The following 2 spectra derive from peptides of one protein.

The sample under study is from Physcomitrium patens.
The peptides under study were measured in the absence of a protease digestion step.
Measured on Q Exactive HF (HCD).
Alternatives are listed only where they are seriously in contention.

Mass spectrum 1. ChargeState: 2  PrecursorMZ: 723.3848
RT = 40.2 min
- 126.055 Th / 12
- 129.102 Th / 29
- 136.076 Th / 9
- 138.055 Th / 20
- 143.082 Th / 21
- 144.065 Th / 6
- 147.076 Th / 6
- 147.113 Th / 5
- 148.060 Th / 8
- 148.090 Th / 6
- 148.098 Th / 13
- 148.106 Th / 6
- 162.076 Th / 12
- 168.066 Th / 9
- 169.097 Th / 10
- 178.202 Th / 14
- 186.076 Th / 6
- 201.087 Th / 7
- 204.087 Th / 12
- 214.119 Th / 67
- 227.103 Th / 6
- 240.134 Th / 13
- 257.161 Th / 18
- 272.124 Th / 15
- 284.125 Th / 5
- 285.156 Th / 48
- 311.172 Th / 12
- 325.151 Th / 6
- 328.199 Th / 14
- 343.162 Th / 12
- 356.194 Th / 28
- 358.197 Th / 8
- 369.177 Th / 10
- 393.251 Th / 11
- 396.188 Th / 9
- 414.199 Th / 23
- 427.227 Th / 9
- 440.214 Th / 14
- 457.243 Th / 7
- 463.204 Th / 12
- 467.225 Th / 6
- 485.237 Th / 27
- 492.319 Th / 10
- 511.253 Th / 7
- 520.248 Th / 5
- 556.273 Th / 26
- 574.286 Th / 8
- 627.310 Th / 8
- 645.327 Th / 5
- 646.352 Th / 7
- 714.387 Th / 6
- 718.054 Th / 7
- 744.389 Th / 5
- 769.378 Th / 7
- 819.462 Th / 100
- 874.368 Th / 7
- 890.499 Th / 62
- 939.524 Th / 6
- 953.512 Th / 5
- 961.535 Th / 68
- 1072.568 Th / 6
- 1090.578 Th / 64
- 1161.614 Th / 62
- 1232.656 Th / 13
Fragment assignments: y1+ +K 147.113, y3+ +FV 393.251, y4+ +V 492.319, y7+ +PTE 819.462, y8+ +A 890.499, y9+ +A 961.535, y10+ +E 1090.578, y11+ +A 1161.614, y12+ +A 1232.656, b2+ +AA 143.082, b3+ +A 214.119, b4+ +A 285.156, b5+ +A 356.194, b6+ +E 485.237, b7+ +A 556.273, b8+ +A 627.310, y1-H2O+ 129.102, y10-H2O+ 1072.568, b6-H2O+ 467.225, a4+ 257.161, a5+ 328.199, a6+ 457.243, p-H2O++ 714.387, internal-AP 169.097, internal-AE 201.087, internal-AAP 240.134, internal-AAE 272.124, internal-AAAE 343.162, internal-EAAP 369.177, internal-PTEVF 574.286
Matches:
* AAAAAEAAPTEVFVK: 0.99

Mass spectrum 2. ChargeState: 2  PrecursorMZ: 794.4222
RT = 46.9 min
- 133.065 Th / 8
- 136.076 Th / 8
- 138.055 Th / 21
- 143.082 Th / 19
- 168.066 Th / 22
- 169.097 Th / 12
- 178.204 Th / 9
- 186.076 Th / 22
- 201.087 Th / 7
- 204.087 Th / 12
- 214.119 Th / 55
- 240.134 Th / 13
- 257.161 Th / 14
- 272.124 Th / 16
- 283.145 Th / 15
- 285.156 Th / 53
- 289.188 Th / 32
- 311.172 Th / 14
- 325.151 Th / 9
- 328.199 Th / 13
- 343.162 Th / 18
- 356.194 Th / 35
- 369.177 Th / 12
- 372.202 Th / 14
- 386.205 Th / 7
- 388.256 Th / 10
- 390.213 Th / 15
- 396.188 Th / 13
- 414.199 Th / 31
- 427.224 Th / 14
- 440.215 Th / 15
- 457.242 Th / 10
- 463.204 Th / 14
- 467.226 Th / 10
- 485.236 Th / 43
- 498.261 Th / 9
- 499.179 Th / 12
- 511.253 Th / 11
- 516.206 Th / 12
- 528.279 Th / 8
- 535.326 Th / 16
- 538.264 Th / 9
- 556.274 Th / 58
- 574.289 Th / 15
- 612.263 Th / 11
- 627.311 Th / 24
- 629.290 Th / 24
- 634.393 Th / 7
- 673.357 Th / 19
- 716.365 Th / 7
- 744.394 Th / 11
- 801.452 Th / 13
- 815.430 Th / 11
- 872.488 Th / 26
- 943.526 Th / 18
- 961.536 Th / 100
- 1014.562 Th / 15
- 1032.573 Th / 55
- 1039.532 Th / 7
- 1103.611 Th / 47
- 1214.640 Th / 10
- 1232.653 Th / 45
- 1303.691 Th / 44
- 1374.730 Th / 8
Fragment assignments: y3+ +KAA 289.188, y4+ +V 388.256, y5+ +F 535.326, y6+ +V 634.393, y9+ +PTE 961.536, y10+ +A 1032.573, y11+ +A 1103.611, y12+ +E 1232.653, y13+ +A 1303.691, y14+ +A 1374.730, b2+ +AA 143.082, b3+ +A 214.119, b4+ +A 285.156, b5+ +A 356.194, b6+ +E 485.236, b7+ +A 556.274, b8+ +A 627.311, y9-H2O+ 943.526, y10-H2O+ 1014.562, y12-H2O+ 1214.640, b6-H2O+ 467.226, b7-H2O+ 538.264, a4+ 257.161, a5+ 328.199, a6+ 457.242, a7+ 528.279, internal-AP 169.097, internal-AE 201.087, internal-AAP 240.134, internal-AAE 272.124, internal-AAAE 343.162, internal-EAAP 369.177, internal-PTEVF 574.289, internal-PTEVFV 673.357
Matches:
* AAAAAEAAPTEVFVKAA: 0.99

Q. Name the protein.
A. DHAR class glutathione S-transferase (DHAR1, K9Y386).

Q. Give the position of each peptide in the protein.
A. AAAAAEAAPTEVFVK (63-77), AAAAAEAAPTEVFVKAA (63-79).

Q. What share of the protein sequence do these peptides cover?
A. Together they cover 17 out of 280 residues (6%).